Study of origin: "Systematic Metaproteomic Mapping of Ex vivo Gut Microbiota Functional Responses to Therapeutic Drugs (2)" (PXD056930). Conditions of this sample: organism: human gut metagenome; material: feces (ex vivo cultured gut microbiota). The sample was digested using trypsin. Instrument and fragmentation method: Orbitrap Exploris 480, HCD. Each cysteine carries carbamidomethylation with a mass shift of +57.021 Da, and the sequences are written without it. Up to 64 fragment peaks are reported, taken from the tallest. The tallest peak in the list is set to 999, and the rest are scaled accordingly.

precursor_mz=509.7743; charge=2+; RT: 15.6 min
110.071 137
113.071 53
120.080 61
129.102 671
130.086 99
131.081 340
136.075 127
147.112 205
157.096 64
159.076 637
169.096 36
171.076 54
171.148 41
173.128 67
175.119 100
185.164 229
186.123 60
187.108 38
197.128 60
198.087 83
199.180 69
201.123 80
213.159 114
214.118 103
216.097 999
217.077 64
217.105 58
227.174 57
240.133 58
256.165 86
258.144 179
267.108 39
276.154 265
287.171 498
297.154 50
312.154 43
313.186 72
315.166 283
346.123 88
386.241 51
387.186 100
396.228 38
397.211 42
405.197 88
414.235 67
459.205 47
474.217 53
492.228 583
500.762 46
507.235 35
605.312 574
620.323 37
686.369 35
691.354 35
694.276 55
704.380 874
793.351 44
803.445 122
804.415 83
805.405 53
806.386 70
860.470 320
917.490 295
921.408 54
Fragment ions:
y1	147.11
y2	276.15
y3	405.20
y4	492.23
y5	605.31
y6	704.38
y7	803.45
y8	860.47
y9	917.49
b2	159.08
b3	216.10
b4	315.17
b5	414.24
y1-H2O	129.10
y1-NH3	130.09
y2-H2O	258.14
y3-H2O	387.19
y4-H2O	474.22
y6-H2O	686.37
b3-H2O	198.09
b4-H2O	297.15
a2	131.08
a4	287.17
a5	386.24
prec-H2O²⁺	500.76
internal GV	157.10
internal IS-CO	173.13
internal VI-CO	185.16
internal IS	201.12
internal VI	213.16
internal GGV	214.12
internal GVV	256.17
internal GGVV	313.19
internal SEE	346.12
internal ISEE	459.21
Peptide: TGGVVISEEK (confident, 99%)
PTMs: none; Calculated monoisotopic mass: 1017.5342 Da; Mass error: -0.2 ppm; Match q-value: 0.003; Observed mass: 1017.534 Da; Cleavage: one end was not made by the enzyme